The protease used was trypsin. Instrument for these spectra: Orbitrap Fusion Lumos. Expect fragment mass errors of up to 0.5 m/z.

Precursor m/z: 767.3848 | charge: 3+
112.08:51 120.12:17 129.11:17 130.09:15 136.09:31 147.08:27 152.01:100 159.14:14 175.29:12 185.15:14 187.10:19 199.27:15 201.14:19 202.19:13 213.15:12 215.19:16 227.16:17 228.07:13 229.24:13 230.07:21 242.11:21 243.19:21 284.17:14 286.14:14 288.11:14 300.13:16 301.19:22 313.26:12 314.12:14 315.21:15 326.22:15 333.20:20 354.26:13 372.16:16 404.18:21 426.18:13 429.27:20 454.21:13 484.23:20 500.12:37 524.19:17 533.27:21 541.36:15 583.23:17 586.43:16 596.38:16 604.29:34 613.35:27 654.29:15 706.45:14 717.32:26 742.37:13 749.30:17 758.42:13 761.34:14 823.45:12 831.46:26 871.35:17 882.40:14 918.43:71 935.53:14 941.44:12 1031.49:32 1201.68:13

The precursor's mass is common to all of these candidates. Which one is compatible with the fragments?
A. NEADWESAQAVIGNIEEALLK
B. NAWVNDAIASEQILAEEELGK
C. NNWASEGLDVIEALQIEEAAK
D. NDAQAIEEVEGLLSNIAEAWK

NDAQAIEEVEGLLSNIAEAWK, option D.

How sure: 0.99
What each peak is:
m/z 147.08: y1
m/z 333.20: y2
m/z 404.18: y3
m/z 533.27: y4
m/z 604.29: y5
m/z 717.32: y6
m/z 831.46: y7
m/z 918.43: y8
m/z 1031.49: y9
m/z 1201.68: y11
m/z 230.07: b2
m/z 301.19: b3
m/z 429.27: b4
m/z 500.12: b5
m/z 613.35: b6
m/z 742.37: b7
m/z 871.35: b8
m/z 129.11: y1-H2O
m/z 315.21: y2-H2O
m/z 541.36: b10-H2O²⁺
m/z 761.34: precursor-H2O³⁺
m/z 159.14: imm. W